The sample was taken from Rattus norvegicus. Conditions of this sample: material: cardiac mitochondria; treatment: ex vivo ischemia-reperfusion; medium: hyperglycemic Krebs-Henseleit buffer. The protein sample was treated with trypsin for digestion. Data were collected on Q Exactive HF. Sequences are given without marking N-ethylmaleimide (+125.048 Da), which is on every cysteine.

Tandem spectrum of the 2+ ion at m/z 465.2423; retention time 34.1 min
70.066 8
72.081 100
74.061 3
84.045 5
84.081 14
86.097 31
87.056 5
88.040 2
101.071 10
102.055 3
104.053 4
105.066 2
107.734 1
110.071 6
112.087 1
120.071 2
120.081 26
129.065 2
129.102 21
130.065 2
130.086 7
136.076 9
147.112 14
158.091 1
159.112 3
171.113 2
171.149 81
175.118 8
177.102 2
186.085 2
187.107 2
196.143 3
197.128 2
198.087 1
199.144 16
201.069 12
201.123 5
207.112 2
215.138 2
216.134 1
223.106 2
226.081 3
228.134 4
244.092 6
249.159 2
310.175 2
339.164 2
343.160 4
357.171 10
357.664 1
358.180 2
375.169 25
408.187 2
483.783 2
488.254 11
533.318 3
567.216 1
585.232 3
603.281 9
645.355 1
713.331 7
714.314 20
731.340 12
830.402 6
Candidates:
1. VVQDLCK (99%)
Mods: only the fixed ones
Molecular formula: C40H68N10O13S
Calculated monoisotopic mass: 928.4688 Da
Error: +1.3 ppm
Bonds covered: 6 of 6
Order taken from the database: none
Peak assignments: 72.08 immonium V, 84.05 immonium Q-NH3, 84.08 immonium K-NH3, 86.10 immonium L/I, 88.04 immonium D, 101.07 immonium Q, 129.10 y1-H2O, 130.09 y1-NH3, 147.11 y1, 171.15 a2, 199.14 b2, 228.13 VQ internal, 244.09 QD internal, 310.18 b3-NH3, 343.16 VQD internal, 357.17 y5-H2O²⁺, 357.66 y5-NH3²⁺, 375.17 y2, 488.25 y3, 585.23 QDLC internal, 603.28 y4, 713.33 y5-H2O, 714.31 y5-NH3, 731.34 y5, 830.40 y6